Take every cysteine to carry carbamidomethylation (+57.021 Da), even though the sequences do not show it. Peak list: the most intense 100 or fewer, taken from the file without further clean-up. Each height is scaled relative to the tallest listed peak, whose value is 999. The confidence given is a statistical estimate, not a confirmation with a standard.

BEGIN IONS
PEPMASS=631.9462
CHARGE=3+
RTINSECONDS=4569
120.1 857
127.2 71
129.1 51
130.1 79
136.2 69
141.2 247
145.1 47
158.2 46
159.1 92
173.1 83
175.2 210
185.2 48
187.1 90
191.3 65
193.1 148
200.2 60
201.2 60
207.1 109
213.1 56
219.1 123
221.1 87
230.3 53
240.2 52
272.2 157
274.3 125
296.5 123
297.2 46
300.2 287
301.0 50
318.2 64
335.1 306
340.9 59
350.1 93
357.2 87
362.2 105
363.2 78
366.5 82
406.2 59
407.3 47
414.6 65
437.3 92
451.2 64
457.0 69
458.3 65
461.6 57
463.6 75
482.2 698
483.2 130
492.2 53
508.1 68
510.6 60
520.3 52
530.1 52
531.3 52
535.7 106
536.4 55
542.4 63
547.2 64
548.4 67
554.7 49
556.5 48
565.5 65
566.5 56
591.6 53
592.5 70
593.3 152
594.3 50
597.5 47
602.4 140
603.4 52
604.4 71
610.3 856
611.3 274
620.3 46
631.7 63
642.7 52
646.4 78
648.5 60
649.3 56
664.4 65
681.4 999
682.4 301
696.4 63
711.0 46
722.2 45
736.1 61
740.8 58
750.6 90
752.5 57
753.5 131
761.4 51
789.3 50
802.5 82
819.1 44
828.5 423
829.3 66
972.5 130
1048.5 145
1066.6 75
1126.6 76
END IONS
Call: IWGYETGDGSFAQFCR
Conf.: confident
Formula: C85H116N22O26S; Share of listed intensity explained: 53%; Bonds covered: 10 of 15; From protein: Alcohol dehydrogenase (adhA, Q49134); Protein positions: 153-168; Stretches of unproven order: I1-W2, E5-D8, G9-S10
Ions assigned: 681.4 [y_5]; 120.1 [Imm-F]; 610.3 [y_4]; 482.2 [y_3]; 828.5 [y_6]; 335.1 [y_2]; 682.4 [y_5 iso1]; 300.2 [b_2]; 611.3 [y_4 iso1]; 175.2 [y_1]; 272.2 [a_2]; 593.3 [y_4-NH3]; 1048.5 [b_10-H2O]; 972.5 [y_8]; 483.2 [y_3 iso1]; 159.1 [Imm-W]; 357.2 [b_3]; 1066.6 [b_10]; 318.2 [y_2-NH3]; 520.3 [b_4]; 594.3 [y_4-NH3 iso1]; 158.2 [y_1-NH3]

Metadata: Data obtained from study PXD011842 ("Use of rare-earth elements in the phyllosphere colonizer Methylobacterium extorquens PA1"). Species: Methylorubrum extorquens PA1. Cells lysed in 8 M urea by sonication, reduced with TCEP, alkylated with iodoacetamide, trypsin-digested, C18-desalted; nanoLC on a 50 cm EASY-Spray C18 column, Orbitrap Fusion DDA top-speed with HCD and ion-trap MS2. Sample details: strain: PA1; material: bacterial cells. Protease used: trypsin. The peptide ions were fragmented by HCD; the mass spectrometer was Orbitrap Fusion. Expect fragment mass errors of up to 0.5 m/z.